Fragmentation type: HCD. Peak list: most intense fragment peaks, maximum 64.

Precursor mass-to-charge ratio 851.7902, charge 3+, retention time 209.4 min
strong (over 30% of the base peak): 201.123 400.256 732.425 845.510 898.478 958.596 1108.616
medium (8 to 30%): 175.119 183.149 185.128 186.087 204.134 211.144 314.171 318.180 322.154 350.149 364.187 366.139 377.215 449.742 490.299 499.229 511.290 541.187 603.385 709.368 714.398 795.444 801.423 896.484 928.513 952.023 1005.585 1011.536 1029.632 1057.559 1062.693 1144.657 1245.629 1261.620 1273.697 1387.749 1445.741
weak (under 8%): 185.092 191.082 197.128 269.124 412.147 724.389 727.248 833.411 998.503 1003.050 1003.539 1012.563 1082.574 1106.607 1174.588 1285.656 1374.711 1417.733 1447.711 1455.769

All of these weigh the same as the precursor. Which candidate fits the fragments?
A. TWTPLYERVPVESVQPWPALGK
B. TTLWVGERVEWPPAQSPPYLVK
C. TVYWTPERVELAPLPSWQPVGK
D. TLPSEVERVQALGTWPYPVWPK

Answer: C

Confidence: confident
Matched peaks:
b2 201.12
y2 204.13
int. ELA 314.17
b3 364.19
y4 400.26
y8²⁺ 449.74
int. PSWQ 499.23
y5-NH3 511.29
int. PLPSWQ 709.37
y6 714.40
y7 801.42
y8 898.48
y17²⁺ 952.02
y10 1108.62
b10 1261.62
b11 1374.71
b12 1445.74